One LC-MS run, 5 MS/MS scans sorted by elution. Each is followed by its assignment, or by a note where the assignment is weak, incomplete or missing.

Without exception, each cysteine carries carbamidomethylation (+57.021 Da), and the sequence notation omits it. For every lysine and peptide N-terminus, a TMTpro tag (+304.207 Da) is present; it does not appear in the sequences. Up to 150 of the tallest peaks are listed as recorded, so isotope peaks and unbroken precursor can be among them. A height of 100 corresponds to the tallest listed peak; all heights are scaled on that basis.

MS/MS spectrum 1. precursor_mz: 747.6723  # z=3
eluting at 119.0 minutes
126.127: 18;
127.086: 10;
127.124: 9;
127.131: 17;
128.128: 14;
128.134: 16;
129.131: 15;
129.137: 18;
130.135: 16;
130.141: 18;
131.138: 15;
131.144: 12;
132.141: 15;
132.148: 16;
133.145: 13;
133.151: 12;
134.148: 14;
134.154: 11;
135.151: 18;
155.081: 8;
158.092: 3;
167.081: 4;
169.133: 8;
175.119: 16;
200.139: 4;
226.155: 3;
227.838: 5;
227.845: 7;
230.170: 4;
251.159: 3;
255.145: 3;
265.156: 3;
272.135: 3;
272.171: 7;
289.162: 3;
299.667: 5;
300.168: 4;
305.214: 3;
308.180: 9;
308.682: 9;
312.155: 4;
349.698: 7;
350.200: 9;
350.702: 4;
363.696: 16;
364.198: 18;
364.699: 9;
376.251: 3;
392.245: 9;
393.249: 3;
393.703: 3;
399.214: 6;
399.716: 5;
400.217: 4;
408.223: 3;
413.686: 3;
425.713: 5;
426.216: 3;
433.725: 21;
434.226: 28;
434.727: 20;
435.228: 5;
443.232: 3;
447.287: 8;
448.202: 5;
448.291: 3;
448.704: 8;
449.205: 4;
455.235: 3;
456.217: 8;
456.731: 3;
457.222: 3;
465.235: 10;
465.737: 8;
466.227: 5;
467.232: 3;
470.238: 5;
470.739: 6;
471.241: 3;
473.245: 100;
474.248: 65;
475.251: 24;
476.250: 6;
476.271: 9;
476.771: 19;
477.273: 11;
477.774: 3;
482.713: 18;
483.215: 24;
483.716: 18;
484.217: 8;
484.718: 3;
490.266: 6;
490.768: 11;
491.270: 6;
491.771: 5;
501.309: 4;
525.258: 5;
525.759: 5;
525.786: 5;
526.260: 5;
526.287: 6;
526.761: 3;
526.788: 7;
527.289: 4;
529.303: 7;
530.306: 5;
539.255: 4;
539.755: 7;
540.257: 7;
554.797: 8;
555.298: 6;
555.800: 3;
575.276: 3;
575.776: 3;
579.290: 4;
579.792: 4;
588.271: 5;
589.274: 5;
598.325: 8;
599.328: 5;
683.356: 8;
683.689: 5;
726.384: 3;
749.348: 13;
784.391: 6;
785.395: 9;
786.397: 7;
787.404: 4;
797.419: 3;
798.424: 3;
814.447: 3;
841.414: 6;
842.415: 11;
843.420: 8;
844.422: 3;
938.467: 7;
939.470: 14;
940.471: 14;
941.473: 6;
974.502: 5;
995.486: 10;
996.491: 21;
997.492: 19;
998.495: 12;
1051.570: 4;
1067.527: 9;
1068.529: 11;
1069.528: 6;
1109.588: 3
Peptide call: SHS[Phospho]QAS[Phospho]LAGPGPVDPSNR - almost certain, 99%
Bonds covered: 11 of 17
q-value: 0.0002
Source protein: Cingulin (CGN, Q9P2M7)
Protein's organism: Homo sapiens
Neutral mass: 2239.995 Da
Identified fragments: reporter (126.127), reporter (127.124), reporter (127.131), reporter (128.128), reporter (128.134), reporter (129.131), reporter (129.137), reporter (130.135), reporter (130.141), reporter (131.138), reporter (131.144), reporter (132.141), reporter (132.148), reporter (133.145), reporter (133.151), reporter (134.148), reporter (134.154), reporter (135.151), y(1)-NH3 (158.092), y(1) (175.119), b(2)^2+ (265.156), y(2)-NH3 (272.135), y(2) (289.162), b(3)-H3PO4^2+ (299.667), tag ion (305.214), internal PVD (312.155), b(4)-H3PO4^2+ (363.696), b(1) (392.245), b(1) 13C (393.249), b(5)-H3PO4^2+ (399.214), b(5)-H3PO4^2+ 13C (399.716), b(5)-H3PO4^2+ 13C2 (400.217), b(5)^2+ (448.202), y(4)-H2O (455.235), y(4)-NH3 (456.217), y(4)-NH3 13C (457.222), internal PGPVD (466.227), y(4) (473.245), y(4) 13C (474.248), y(4) 13C2 (475.251), y(4) 13C3 (476.250), b(6)-H3PO4^2+ (482.713), a(2) (501.309), y(11)-NH3^2+ (525.258), y(11)-NH3^2+ 13C (525.759), y(11)-NH3^2+ 13C2 (526.260), y(11)-NH3^2+ 13C3 (526.761), b(2) (529.303), b(2) 13C (530.306), b(7)-H3PO4^2+ (539.255), y(5) (588.271), b(3)-H3PO4 (598.325), b(3)-H3PO4 13C (599.328), b(4)-H3PO4 (726.384), y(7) (784.391), b(5)-H3PO4 (797.419), y(8) (841.414), y(9) (938.467), y(10) (995.486)

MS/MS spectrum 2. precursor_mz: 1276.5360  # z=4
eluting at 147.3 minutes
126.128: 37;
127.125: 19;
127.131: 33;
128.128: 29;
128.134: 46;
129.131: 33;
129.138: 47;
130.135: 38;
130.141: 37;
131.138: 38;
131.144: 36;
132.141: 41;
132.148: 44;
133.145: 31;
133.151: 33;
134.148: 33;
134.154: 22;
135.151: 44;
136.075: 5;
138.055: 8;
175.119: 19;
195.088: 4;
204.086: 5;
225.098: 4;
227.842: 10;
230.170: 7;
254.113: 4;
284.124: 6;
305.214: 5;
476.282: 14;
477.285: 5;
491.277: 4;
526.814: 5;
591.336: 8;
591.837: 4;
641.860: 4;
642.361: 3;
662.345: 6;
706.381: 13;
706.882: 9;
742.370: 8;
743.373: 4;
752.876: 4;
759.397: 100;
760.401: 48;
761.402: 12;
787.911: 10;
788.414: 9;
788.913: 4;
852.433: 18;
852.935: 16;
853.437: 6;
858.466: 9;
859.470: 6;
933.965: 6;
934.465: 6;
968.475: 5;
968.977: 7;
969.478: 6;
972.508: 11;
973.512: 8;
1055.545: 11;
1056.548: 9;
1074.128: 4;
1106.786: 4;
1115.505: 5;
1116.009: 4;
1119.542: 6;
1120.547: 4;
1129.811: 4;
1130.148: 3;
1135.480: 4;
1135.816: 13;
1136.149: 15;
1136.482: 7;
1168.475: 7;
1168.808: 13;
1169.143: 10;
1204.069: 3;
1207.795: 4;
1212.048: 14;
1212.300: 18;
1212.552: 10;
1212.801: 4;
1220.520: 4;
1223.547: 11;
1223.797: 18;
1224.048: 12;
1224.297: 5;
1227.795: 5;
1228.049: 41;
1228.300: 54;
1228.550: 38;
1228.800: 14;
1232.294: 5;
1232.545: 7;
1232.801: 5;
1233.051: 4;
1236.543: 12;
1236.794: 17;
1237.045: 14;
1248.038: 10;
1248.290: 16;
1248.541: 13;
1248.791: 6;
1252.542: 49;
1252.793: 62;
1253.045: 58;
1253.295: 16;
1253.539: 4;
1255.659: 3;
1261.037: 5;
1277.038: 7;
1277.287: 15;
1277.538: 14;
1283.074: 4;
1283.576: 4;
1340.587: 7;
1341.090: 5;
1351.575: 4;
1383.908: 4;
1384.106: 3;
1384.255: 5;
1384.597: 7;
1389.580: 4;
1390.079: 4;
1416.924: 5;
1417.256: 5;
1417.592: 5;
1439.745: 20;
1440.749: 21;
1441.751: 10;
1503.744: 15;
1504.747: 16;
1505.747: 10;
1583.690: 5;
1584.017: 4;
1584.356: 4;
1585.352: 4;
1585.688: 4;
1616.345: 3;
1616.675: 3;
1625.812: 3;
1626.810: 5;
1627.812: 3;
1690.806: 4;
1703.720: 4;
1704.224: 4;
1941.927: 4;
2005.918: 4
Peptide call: GEKEETEYEYS[Phospho]GSEEEDDS[Phospho]HGEEGEPSSIM[Oxidation]NVPGESTLR - about even, 50%; else GEKEETEYEYS[Phospho]GS[Phospho]EEEDDSHGEEGEPSSIM[Oxidation]NVPGESTLR - less likely, 30%; else GEKEETEYEYSGS[Phospho]EEEDDS[Phospho]HGEEGEPSSIM[Oxidation]NVPGESTLR - less likely, 15%
The site of the modification is ambiguous.
Source protein: Misshapen-like kinase 1 (MINK1, Q8N4C8)
Protein's organism: Homo sapiens
Neutral mass: 5102.115 Da
Identified fragments (best match): reporter (126.128), reporter (127.125), reporter (127.131), reporter (128.128), reporter (128.134), reporter (129.131), reporter (129.138), reporter (130.135), reporter (130.141), reporter (131.138), reporter (131.144), reporter (132.141), reporter (132.148), reporter (133.145), reporter (133.151), reporter (134.148), reporter (134.154), reporter (135.151), immonium Y (136.075), y(1) (175.119), internal GEP (284.124), tag ion (305.214), y(4) (476.282), y(4) 13C (477.285), b(2) (491.277), b(4)^2+ (526.814), b(5)^2+ (591.336), b(5)^2+ 13C (591.837), b(6)^2+ (641.860), b(6)^2+ 13C (642.361), y(6) (662.345), b(7)^2+ (706.381), b(7)^2+ 13C (706.882), y(7)-NH3 (742.370), y(7)-NH3 13C (743.373), y(7) (759.397), y(7) 13C (760.401), y(7) 13C2 (761.402), b(8)^2+ (787.911), b(8)^2+ 13C (788.414), b(8)^2+ 13C2 (788.913), b(9)^2+ (852.433), b(9)^2+ 13C (852.935), b(9)^2+ 13C2 (853.437), y(8) (858.466), y(8) 13C (859.470), b(10)^2+ (933.965), b(10)^2+ 13C (934.465), b(11)-H3PO4^2+ (968.475), b(11)-H3PO4^2+ 13C (968.977), b(11)-H3PO4^2+ 13C2 (969.478), y(9) (972.508), y(9) 13C (973.512), y(10)-CH4SO (1055.545), y(10)-CH4SO 13C (1056.548), y(10) (1119.542), y(10) 13C (1120.547), y(12)-CH4SO (1255.659), y(14)-CH4SO (1439.745), y(14)-CH4SO 13C (1440.749), y(14)-CH4SO 13C2 (1441.751), y(14) (1503.744), y(14) 13C (1504.747), y(14) 13C2 (1505.747), y(16)-CH4SO (1625.812), y(16)-CH4SO 13C (1626.810), y(16)-CH4SO 13C2 (1627.812)

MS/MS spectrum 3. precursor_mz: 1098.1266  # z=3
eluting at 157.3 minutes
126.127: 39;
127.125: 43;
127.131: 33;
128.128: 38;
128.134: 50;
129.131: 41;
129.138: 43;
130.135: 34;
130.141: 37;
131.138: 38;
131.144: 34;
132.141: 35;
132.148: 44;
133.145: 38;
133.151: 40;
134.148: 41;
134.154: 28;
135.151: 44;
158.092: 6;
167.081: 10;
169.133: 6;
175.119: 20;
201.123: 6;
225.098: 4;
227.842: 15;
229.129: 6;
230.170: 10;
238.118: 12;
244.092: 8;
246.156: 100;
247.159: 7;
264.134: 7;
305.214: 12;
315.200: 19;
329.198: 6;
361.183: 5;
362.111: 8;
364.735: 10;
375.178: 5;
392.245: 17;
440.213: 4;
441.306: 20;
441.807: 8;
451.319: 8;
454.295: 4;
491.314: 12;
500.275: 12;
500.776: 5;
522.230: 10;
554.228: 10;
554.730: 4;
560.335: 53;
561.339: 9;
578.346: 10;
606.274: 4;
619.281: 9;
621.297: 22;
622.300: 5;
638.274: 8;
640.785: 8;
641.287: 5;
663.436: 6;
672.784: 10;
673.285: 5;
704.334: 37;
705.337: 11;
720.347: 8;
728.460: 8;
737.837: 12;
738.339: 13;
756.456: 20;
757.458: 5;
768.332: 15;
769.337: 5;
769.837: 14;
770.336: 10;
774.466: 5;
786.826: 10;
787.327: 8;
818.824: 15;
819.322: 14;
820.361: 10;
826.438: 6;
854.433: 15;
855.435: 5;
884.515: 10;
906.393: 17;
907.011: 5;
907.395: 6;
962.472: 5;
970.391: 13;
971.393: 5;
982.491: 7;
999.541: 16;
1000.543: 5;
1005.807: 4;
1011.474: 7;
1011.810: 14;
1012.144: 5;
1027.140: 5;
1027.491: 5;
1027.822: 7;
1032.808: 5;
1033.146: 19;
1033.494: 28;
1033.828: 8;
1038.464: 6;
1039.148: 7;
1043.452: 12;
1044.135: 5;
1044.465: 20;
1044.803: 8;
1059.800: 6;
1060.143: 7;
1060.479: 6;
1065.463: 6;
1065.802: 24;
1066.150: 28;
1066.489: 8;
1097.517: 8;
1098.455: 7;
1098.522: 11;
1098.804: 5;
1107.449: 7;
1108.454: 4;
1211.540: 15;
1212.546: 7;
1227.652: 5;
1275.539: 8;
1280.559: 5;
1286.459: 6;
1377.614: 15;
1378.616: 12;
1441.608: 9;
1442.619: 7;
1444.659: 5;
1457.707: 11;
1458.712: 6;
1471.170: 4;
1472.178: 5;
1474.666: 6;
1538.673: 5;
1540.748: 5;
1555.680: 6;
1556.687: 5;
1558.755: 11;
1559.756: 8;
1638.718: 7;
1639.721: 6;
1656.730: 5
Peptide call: SVS[Phospho]PVQDLDDDTPPS[Phospho]PAHSDM[Oxidation]PYDAR - almost certain, 99%
Bonds covered: 14 of 25
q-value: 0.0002
Source protein: Forkhead box protein N3 (FOXN3, O00409)
Protein's organism: Homo sapiens
Neutral mass: 3291.358 Da
Identified fragments: reporter (126.127), reporter (127.125), reporter (127.131), reporter (128.128), reporter (128.134), reporter (129.131), reporter (129.138), reporter (130.135), reporter (130.141), reporter (131.138), reporter (131.144), reporter (132.141), reporter (132.148), reporter (133.145), reporter (133.151), reporter (134.148), reporter (134.154), reporter (135.151), y(1)-NH3 (158.092), y(1) (175.119), internal HS (225.098), y(2)-NH3 (229.129), internal QD (244.092), y(2) (246.156), y(2) 13C (247.159), tag ion (305.214), y(3) (361.183), internal PPS[Phospho] (362.111), b(1) (392.245), internal PVQD (440.213), b(2) (491.314), y(9)-CH4SO^2+ (522.230), y(9)^2+ (554.228), y(9)^2+ 13C (554.730), b(3)-H3PO4 (560.335), b(3)-H3PO4 13C (561.339), y(11)-CH4SO^2+ (606.274), y(5) (621.297), y(5) 13C (622.300), y(11)^2+ (638.274), y(12)-H3PO4^2+ (672.784), y(12)-H3PO4^2+ 13C (673.285), y(6)-CH4SO (704.334), y(6)-CH4SO 13C (705.337), b(5)-H3PO4 (756.456), b(5)-H3PO4 13C (757.458), y(6) (768.332), y(6) 13C (769.337), y(14)-H3PO4^2+ (769.837), y(14)-H3PO4^2+ 13C (770.336), y(14)-CH4SO^2+ (786.826), y(14)-CH4SO^2+ 13C (787.327), y(14)^2+ (818.824), y(14)^2+ 13C (819.322), y(15)-H3PO4^2+ (820.361), a(5) (826.438), b(5) (854.433), b(5) 13C (855.435), b(6)-H3PO4 (884.515), y(8)-CH4SO (906.393), y(8)-CH4SO 13C (907.395), y(8) (970.391), y(8) 13C (971.393), b(6) (982.491), b(7)-H3PO4 (999.541), b(7)-H3PO4 13C (1000.543), y(9)-CH4SO (1043.452), p-H3PO4^3+ (1065.463), y(9) (1107.449), y(9) 13C (1108.454), y(11)-CH4SO (1211.540), y(11)-CH4SO 13C (1212.546), b(9)-H3PO4 (1227.652), y(11) (1275.539), y(13)-H3PO4 (1441.608), y(13)-H3PO4 13C (1442.619), b(11)-H3PO4 (1457.707), b(11)-H3PO4 13C (1458.712), b(11) (1555.680), b(11) 13C (1556.687), b(12)-H3PO4 (1558.755), b(12)-H3PO4 13C (1559.756), b(12)-H2O (1638.718), b(12)-H2O 13C (1639.721), b(12) (1656.730)

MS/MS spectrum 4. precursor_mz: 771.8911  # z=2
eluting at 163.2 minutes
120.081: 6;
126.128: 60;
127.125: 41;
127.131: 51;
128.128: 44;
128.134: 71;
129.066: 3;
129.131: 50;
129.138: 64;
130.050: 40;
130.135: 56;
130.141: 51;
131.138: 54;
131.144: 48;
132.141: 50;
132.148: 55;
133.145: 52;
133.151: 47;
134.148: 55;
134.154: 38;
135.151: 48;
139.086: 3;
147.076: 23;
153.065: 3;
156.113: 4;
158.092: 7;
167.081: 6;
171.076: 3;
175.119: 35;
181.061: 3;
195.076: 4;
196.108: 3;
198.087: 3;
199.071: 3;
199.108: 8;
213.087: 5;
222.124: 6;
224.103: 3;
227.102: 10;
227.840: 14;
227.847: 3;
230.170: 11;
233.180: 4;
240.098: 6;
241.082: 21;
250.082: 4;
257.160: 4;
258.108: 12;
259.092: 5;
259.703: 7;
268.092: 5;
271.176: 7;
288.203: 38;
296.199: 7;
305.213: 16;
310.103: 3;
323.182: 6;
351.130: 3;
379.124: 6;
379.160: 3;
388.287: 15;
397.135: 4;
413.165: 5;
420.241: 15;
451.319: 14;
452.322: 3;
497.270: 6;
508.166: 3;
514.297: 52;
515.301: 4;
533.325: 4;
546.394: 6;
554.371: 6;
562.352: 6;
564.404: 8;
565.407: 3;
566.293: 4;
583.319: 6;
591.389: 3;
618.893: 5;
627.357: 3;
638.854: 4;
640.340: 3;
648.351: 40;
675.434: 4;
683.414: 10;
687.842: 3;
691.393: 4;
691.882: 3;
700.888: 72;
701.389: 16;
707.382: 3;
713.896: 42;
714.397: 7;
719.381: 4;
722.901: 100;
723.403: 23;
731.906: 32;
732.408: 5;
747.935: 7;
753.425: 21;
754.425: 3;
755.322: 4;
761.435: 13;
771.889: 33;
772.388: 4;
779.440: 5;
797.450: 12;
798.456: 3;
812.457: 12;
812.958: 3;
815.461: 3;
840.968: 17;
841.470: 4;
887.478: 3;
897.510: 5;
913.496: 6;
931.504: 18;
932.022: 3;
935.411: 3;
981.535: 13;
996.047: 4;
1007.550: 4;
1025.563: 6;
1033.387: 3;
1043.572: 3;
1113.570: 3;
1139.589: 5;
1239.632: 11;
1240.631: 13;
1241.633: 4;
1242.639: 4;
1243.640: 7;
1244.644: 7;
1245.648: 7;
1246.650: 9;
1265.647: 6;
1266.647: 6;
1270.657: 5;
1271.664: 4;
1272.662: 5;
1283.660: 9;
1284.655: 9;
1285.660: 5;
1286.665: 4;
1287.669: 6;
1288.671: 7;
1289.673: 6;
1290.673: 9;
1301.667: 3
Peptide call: DLDITS[Phospho]PELR - almost certain, 98%
Bonds covered: 7 of 9
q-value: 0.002
Source protein: E3 ubiquitin-protein ligase TRIM21 (TRIM21, P19474)
Protein's organism: Homo sapiens
Neutral mass: 1541.768 Da
Identified fragments: reporter (126.128), reporter (127.125), reporter (127.131), reporter (128.128), reporter (128.134), reporter (129.131), reporter (129.138), reporter (130.135), reporter (130.141), reporter (131.138), reporter (131.144), reporter (132.141), reporter (132.148), reporter (133.145), reporter (133.151), reporter (134.148), reporter (134.154), reporter (135.151), y(1)-NH3 (158.092), y(1) (175.119), y(2)-NH3 (271.176), y(2) (288.203), tag ion (305.213), b(1) (420.241), y(4)-NH3 (497.270), y(4) (514.297), y(4) 13C (515.301), b(2) (533.325), y(5)-H3PO4 (583.319), b(3) (648.351), p-H3PO4^2+ (722.901), p-H3PO4^2+ 13C (723.403), b(4) (761.435), p^2+ (771.889), p^2+ 13C (772.388), y(7)-H3PO4 (797.450), y(7)-H3PO4 13C (798.456), b(6)-H3PO4 (931.504), y(9)-H3PO4 (1025.563)

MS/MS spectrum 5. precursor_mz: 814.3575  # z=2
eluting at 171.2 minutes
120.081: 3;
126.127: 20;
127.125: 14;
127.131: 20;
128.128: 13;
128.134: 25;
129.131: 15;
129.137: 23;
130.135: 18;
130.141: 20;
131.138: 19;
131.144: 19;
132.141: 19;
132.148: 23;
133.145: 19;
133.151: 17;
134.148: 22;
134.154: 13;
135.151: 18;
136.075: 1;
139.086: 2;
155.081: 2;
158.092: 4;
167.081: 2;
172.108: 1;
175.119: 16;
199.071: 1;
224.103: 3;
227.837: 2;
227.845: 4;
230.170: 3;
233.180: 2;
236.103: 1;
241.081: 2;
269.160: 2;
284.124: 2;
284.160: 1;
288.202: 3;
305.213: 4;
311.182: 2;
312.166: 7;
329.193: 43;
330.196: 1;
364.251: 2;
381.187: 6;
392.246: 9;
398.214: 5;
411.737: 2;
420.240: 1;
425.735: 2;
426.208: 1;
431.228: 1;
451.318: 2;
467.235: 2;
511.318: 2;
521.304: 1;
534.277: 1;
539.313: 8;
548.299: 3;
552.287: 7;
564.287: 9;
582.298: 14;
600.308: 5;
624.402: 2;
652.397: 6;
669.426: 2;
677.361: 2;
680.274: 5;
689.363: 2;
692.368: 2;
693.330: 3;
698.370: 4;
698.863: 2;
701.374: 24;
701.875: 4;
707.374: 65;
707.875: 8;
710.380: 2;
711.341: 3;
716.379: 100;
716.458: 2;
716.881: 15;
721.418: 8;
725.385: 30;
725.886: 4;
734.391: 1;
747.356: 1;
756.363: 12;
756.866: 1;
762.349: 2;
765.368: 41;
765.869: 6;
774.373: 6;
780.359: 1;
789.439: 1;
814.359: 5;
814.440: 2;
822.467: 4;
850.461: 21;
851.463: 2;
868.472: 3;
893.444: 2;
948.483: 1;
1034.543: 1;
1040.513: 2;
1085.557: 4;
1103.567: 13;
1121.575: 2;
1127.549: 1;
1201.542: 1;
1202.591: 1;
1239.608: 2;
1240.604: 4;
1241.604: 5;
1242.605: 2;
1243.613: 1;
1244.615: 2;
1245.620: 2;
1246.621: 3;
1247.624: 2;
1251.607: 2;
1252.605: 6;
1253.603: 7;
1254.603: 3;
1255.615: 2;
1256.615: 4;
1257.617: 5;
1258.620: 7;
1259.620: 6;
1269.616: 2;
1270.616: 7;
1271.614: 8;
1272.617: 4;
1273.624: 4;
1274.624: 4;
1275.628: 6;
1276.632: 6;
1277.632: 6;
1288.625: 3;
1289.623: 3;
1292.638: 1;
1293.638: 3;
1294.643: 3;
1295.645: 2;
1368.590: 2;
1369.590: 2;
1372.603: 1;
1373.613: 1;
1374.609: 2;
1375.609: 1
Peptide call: SFLS[Phospho]EPSS[Phospho]PGR - almost certain, 98%
Bonds covered: 6 of 10
Source protein: Protein virilizer homolog (VIRMA, Q69YN4)
Protein's organism: Homo sapiens
Neutral mass: 1626.700 Da
Identified fragments: immonium F (120.081), reporter (126.127), reporter (127.125), reporter (127.131), reporter (128.128), reporter (128.134), reporter (129.131), reporter (129.137), reporter (130.135), reporter (130.141), reporter (131.138), reporter (131.144), reporter (132.141), reporter (132.148), reporter (133.145), reporter (133.151), reporter (134.148), reporter (134.154), reporter (135.151), y(1)-NH3 (158.092), y(1) (175.119), tag ion (305.213), y(3)-H2O (311.182), y(3)-NH3 (312.166), y(3) (329.193), y(3) 13C (330.196), a(1) (364.251), b(1) (392.246), y(4)-H3PO4 (398.214), a(2) (511.318), b(2)-H2O (521.304), b(2) (539.313), y(6)-H3PO4 (582.298), a(3) (624.402), b(3) (652.397), y(6) (680.274), y(7)-H3PO4 (711.341), b(4)-H3PO4 (721.418), p-H3PO4^2+ (765.368), p-H3PO4^2+ 13C (765.869), p^2+ (814.359), b(5)-H3PO4 (850.461), b(5)-H3PO4 13C (851.463), b(7)-H3PO4 (1034.543), b(8)-H3PO4 (1201.542)

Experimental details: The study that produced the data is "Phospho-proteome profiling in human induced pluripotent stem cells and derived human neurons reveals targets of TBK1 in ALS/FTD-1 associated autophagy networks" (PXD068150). The analysed material came from Homo sapiens. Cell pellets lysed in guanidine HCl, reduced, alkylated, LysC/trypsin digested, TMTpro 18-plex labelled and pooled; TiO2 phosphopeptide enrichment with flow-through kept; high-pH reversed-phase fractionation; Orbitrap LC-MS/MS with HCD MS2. Conditions of this sample: method: TMTpro 18-plex, Orbitrap HCD MS2. Digestion: trypsin. Fragmentation was carried out by HCD.